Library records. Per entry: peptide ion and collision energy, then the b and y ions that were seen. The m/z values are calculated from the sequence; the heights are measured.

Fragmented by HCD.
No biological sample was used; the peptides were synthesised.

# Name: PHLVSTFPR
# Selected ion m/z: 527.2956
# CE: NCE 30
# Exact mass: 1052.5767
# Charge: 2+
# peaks
175.119 (3) <y1>
235.119 (100) <b2>
272.172 (3) <y2>
348.203 (14) <b3>
419.240 (2) <y3>
447.271 (5) <b4>
478.769 (64) <y8^2+>
520.288 (5) <y4>
607.320 (30) <y5>
706.388 (67) <y6>
782.420 (1) <b7>
819.472 (96) <y7>
956.531 (8) <y8>

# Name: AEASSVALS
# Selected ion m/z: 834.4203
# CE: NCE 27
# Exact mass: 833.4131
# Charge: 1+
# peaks
201.087 (39) <b2>
219.134 (20) <y2>
272.124 (65) <b3>
290.171 (10) <y3>
359.156 (33) <b4>
389.239 (10) <y4>
446.188 (34) <b5>
545.257 (88) <b6>
563.304 (3) <y6>
616.294 (100) <b7>
634.341 (27) <y7>
729.378 (65) <b8>

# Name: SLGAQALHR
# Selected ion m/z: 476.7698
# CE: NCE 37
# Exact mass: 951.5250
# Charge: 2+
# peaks
175.119 (74) <y1>
201.123 (37) <b2>
258.145 (30) <b3>
312.178 (7) <y2>
376.712 (10) <y7^2+>
425.262 (13) <y3>
496.299 (28) <y4>
624.358 (29) <y5>
695.395 (10) <y6>
752.416 (100) <y7>